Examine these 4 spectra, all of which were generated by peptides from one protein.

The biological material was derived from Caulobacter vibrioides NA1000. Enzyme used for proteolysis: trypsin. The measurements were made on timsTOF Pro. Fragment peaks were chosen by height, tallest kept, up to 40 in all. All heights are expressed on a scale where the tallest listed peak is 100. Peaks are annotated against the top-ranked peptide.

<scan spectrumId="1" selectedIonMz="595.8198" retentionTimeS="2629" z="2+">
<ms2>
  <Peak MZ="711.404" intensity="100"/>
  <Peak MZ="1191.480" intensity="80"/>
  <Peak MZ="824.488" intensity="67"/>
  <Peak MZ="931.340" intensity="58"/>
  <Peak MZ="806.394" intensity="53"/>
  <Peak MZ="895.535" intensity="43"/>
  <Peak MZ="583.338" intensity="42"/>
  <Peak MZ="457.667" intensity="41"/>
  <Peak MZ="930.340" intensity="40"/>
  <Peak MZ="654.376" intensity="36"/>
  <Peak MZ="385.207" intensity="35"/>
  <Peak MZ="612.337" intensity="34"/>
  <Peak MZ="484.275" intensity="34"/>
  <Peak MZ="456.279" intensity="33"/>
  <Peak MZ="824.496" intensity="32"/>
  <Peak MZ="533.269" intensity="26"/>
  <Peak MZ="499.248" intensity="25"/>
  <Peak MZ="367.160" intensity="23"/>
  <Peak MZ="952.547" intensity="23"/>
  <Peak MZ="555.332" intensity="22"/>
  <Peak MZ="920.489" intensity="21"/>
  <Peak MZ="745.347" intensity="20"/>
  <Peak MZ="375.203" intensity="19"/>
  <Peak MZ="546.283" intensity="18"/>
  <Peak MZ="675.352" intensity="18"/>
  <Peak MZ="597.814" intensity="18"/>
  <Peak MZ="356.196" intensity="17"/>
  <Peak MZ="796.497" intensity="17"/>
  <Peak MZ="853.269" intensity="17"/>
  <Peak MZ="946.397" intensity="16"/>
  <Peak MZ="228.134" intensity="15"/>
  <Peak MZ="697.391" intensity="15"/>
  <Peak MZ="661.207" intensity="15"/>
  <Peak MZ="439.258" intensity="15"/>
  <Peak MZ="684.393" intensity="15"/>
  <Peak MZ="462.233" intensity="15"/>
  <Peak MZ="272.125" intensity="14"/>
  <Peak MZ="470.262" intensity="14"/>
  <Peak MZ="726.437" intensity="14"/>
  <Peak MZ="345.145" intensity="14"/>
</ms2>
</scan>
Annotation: {"367.160": "y4", "385.207": "b4", "484.275": "b5 +V", "583.338": "b6 +V", "654.376": "b7 +A", "711.404": "b8 +G", "824.488": "b9 +I", "895.535": "b10 +A", "952.547": "b11 +G", "456.279": "a5", "796.497": "a9", "228.134": "int VAG", "272.125": "int VDG"}
Putative IDs:
- LVDGVVAGIAGYG, probability 0.99

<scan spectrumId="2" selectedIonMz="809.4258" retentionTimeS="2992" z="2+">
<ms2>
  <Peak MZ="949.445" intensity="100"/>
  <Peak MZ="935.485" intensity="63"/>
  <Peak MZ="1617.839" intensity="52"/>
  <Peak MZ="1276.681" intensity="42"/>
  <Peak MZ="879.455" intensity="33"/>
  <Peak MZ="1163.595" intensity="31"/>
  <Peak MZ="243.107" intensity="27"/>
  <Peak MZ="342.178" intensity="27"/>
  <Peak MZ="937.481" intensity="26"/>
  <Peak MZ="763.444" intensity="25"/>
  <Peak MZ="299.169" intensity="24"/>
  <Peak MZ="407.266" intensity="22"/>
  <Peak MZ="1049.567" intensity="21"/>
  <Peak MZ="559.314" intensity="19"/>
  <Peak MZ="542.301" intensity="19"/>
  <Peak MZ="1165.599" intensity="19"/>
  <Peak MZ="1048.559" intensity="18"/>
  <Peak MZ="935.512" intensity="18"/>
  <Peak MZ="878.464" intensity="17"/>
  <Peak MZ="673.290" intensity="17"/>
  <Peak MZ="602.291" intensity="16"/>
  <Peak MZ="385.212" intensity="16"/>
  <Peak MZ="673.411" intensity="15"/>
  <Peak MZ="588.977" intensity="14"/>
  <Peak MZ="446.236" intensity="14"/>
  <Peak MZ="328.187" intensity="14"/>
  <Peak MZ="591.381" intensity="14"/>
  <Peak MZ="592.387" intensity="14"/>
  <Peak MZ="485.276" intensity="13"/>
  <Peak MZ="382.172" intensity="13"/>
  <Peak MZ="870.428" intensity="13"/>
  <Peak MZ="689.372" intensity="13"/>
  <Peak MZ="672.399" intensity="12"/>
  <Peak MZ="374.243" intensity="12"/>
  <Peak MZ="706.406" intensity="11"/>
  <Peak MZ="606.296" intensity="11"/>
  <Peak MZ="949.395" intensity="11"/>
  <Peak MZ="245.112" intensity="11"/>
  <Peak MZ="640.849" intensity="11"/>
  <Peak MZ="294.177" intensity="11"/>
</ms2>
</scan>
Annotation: {"294.177": "y2 +FK", "407.266": "y3 +I", "591.381": "y5 +AI", "706.406": "y6 +D", "763.444": "y7 +G", "878.464": "y8 +D", "935.485": "y9 +G", "1048.559": "y10 +I", "1163.595": "y11 +D", "1276.681": "y12 +I", "243.107": "b3 +NAG", "342.178": "b4 +V", "328.187": "int VID", "374.243": "int IIF", "385.212": "int GVID", "1049.567": "y10+i"}
Putative IDs:
- NAGVIDIGDGDAIIFK, probability 0.99

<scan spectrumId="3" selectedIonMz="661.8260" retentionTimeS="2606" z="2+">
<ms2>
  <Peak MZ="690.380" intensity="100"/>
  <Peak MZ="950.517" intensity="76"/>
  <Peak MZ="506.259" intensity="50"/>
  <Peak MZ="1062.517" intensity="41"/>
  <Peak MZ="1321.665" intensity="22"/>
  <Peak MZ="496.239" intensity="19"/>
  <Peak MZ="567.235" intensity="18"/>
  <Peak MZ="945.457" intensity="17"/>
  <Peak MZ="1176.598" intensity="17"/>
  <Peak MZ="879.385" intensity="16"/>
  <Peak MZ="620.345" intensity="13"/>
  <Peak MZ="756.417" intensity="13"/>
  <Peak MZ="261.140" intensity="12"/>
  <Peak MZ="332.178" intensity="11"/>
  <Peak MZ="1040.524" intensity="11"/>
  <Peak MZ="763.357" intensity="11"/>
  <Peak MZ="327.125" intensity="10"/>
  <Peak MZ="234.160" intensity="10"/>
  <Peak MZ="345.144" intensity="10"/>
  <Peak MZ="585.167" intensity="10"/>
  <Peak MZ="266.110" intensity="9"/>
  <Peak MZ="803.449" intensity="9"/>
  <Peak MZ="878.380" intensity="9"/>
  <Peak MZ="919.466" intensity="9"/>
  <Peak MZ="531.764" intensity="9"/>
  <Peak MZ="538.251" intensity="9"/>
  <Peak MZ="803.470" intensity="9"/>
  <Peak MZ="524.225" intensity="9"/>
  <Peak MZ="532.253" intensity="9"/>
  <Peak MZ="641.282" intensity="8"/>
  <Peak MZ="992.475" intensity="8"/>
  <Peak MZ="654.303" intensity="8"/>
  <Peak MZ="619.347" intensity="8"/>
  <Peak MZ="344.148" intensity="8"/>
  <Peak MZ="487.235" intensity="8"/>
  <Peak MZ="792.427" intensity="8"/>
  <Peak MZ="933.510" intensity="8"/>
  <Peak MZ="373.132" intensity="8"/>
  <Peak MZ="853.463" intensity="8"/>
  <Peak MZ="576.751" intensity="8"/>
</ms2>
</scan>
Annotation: {"261.140": "y2 +LE", "332.178": "y3 +A", "756.417": "y7", "853.463": "y8 +P", "950.517": "y9 +P", "373.132": "b4", "567.235": "b6 +PP", "763.357": "b8 +PV", "878.380": "b9 +D", "1062.517": "b11 +LA", "506.259": "int PPPVD"}
Putative IDs:
- EDGAPPPVDLALE, probability 0.99

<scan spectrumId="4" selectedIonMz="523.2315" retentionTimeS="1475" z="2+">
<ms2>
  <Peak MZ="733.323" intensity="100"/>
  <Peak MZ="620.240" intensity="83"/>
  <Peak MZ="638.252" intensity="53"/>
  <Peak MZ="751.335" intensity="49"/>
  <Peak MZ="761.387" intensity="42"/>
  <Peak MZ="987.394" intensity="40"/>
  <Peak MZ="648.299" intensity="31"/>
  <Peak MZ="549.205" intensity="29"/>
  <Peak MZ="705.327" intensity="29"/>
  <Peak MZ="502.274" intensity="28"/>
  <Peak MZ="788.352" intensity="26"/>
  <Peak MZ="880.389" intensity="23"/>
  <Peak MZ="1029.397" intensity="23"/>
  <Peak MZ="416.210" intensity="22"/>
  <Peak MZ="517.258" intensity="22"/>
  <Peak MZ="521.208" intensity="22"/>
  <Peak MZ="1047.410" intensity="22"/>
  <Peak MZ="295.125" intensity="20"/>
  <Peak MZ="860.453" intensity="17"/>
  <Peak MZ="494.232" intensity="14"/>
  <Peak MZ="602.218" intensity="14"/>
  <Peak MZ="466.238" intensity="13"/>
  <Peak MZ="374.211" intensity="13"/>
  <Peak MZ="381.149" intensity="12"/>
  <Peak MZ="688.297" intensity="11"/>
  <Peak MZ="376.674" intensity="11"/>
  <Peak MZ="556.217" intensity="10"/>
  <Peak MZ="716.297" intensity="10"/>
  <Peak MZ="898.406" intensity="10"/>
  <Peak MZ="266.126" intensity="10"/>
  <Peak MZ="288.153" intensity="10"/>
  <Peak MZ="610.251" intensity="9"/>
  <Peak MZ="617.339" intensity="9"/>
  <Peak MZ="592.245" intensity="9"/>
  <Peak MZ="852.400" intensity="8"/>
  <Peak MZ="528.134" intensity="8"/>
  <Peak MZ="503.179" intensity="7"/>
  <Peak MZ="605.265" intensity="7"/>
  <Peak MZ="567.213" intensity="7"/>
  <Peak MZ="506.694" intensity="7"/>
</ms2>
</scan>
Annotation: {"295.125": "y2 +FE", "788.352": "y7", "567.213": "b5", "638.252": "b6 +A", "751.335": "b7 +I", "898.406": "b8 +F", "549.205": "b5-H2O", "620.240": "b6-H2O", "733.323": "b7-H2O", "880.389": "b8-H2O", "610.251": "a6", "381.149": "int DGHA"}
Putative IDs:
- EQDGHAIFE, probability 0.99

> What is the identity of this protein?
Phosphoribosylformylglycinamidine synthase subunit PurL (purL, Q9A5F0).

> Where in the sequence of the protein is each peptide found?
NAGVIDIGDGDAIIFK (79-94), LVDGVVAGIAGYG (148-160), EQDGHAIFE (329-337), EDGAPPPVDLALE (601-613).

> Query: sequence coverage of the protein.
Coverage: 51 of 739 residues, 7%.